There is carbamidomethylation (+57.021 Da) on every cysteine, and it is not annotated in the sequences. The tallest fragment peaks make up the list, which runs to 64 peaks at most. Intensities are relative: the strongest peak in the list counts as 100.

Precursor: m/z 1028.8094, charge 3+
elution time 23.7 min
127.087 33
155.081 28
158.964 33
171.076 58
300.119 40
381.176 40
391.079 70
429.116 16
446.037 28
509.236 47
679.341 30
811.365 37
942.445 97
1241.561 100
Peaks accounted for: 942.45 y10; 1241.56 y13 +P[Oxidation]GE; 811.37 y17²⁺; 679.34 b8; 127.09 int(GP-CO); 155.08 int(GP); 171.08 int(P[Oxidation]G); 300.12 int(GEP[Oxidation]); 381.18 int(PPGE); 509.24 int(P[Oxidation]GPPGS)
Peptide candidates:
1. GIP[Oxidation]GPPGSP[Oxidation]GPQGFQGPPGEP[Oxidation]GEPGSSGPMGPR (prob. 15%)
2. GIPGPP[Oxidation]GSP[Oxidation]GPQGFQGPPGEP[Oxidation]GEPGSSGPMGPR (prob. 15%)
3. anything else (prob. 70%)
The fragments leave the site open.
Observed mass: 3083.406 Da

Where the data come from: Digestion was done with trypsin. Measurements were performed with Q Exactive as the instrument.